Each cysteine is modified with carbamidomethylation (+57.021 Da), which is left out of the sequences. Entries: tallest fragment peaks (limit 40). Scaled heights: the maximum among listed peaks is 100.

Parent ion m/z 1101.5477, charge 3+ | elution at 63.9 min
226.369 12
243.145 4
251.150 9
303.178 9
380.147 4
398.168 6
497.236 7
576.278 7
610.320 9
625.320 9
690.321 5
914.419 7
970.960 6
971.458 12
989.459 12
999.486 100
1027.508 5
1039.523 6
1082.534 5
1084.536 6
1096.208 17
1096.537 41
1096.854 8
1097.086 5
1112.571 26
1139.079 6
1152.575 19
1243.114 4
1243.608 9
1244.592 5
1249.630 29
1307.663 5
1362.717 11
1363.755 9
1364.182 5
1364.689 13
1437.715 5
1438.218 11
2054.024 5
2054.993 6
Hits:
- ADNKFNKEQQNAFYEILHLPNLNEEQR - 90%
Modifications: none; Mass error: +2.9 ppm; Backbone bonds with an ion: 11 of 26; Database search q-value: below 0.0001; From protein: Immunoglobulin G-binding protein A (spa, P38507); Protein's organism: Staphylococcus aureus; Measured neutral mass: 3301.621 Da
Ion assignments: 243.145 [int. NK] | 251.150 [int. LH] | 303.178 [y2] | 576.278 [b5] | 625.320 [y10++] | 690.321 [b6] | 914.419 [b15++] | 970.960 [b16++] | 971.458 [b16++ iso1] | 999.486 [y8] | 1027.508 [b17++] | 1039.523 [y25+++] | 1112.571 [y9] | 1152.575 [b19++] | 1243.114 [y20++] | 1243.608 [y20++ iso1] | 1249.630 [y10] | 1362.717 [y11] | 1364.182 [y22++] | 1364.689 [y22++ iso1] | 1437.715 [y23++] | 1438.218 [y23++ iso1]

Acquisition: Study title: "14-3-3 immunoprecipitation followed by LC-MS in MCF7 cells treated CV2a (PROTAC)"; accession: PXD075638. Derived from Homo sapiens. Recorded for this sample: strain: MCF7; material: cells; extract: pan-14-3-3 immunoprecipitation. Digestion enzyme: trypsin. For these measurements the instrument was Orbitrap Exploris 480 and fragmentation was done by HCD.